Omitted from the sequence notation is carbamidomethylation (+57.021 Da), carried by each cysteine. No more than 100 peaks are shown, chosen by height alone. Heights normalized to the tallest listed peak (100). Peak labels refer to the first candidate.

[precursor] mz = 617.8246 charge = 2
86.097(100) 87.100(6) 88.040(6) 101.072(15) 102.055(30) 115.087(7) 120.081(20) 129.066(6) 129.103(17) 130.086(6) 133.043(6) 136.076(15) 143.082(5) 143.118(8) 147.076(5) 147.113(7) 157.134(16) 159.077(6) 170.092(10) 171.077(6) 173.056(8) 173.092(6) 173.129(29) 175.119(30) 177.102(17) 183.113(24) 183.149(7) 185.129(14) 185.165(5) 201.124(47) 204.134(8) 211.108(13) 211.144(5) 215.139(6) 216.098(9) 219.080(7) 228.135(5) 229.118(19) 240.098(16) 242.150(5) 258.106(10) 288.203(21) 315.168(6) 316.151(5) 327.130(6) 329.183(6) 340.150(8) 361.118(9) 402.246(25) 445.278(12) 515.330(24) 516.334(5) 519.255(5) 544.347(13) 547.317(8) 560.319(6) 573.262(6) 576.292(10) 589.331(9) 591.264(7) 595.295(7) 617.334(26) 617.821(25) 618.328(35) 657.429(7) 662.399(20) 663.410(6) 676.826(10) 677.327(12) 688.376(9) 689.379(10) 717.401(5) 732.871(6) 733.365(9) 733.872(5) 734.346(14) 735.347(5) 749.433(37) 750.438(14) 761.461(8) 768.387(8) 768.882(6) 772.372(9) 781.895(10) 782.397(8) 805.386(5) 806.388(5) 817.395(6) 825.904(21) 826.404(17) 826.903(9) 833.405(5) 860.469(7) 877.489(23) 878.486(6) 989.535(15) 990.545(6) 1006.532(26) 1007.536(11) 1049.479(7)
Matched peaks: y1 at 175.119; y2 at 288.203; y3 at 402.246; y4 at 515.330; y5 at 662.399; y6 at 749.433; y7 at 877.489; y8 at 1006.532; b2 at 229.118; b7 at 833.405; y7-NH3 at 860.469; b2-H2O at 211.108; b3-H2O at 340.150; a1 at 102.055; a2 at 201.124; prec²⁺ at 617.821; internal-QS at 216.098; internal-IN at 228.135; immonium L/I at 86.097; immonium Q at 101.072; immonium F at 120.081; immonium L/I isotope at 87.100; y4 isotope at 516.334; prec²⁺ isotope at 618.328; y6 isotope at 750.438; y7 isotope at 878.486; y8 isotope at 1007.536
Top candidate: EVEQSFINLR, secure, 99%
Elemental formula: C54H87N15O18 | Precursor error: -0.6 ppm | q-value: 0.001 | Measured neutral mass: 1233.635 Da | Cleavage: one end was not made by the enzyme

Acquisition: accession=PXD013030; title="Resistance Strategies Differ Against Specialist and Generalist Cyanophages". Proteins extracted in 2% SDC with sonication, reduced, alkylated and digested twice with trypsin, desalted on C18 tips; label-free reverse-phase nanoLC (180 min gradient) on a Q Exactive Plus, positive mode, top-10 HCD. Experimental condition: organism: Synechococcus; treatment: cyanophage infection. Protease used: trypsin. How were the ions fragmented? By HCD.